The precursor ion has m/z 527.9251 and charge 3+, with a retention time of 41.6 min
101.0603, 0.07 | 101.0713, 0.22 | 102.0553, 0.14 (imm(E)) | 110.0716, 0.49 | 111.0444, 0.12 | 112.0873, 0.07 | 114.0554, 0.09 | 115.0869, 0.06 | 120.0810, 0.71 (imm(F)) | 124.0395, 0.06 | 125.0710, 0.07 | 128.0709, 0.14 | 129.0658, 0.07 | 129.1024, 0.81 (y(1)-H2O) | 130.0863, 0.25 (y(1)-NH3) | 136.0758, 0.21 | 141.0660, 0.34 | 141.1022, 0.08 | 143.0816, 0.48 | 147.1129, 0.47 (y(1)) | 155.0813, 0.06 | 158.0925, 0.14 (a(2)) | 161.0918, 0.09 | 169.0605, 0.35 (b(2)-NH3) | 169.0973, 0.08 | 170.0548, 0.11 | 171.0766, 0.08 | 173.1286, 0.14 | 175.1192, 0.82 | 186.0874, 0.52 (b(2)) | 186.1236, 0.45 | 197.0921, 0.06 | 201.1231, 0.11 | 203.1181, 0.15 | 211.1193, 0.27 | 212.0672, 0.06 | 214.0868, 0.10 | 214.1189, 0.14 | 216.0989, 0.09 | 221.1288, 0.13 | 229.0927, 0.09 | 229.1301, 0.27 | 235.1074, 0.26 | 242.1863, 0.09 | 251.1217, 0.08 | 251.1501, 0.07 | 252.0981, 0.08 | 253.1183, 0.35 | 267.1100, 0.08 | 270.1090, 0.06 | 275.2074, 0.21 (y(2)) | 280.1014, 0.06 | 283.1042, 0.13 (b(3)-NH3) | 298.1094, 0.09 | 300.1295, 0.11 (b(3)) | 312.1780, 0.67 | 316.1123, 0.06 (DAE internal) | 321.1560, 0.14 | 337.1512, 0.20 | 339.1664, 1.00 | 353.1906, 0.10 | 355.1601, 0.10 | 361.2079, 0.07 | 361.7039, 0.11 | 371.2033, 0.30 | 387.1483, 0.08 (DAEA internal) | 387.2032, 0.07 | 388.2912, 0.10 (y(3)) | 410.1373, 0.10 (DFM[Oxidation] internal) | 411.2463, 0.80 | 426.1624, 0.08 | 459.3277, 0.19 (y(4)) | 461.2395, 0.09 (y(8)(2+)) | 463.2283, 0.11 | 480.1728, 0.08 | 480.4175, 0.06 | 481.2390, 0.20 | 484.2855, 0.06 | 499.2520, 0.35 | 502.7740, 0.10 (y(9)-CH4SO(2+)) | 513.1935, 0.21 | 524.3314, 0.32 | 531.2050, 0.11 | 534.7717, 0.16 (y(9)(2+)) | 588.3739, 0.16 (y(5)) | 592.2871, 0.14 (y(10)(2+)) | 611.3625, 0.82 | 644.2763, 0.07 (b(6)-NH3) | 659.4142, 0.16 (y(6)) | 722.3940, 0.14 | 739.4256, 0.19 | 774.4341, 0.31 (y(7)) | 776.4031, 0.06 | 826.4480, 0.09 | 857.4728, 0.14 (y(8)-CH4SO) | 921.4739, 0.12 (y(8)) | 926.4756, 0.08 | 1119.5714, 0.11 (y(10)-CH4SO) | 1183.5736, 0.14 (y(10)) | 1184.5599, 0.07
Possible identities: {"ANNVDFM[Oxidation]DAEALKK": 0.99}
Molecular formula: C67H108N18O24S | Theoretical neutral mass: 1580.7505 Da | Precursor error: +1.9 ppm | Cleavages seen: 12 of 13 | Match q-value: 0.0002 | From protein: Large ribosomal subunit protein uL1 (RpL10Ab, Q9VTP4) | Protein positions: 79-92 | Observed mass: 1580.753 Da

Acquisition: Taxon: Drosophila melanogaster. The proteins were cleaved with trypsin. Fragment spectra were generated by HCD and measured on Q Exactive.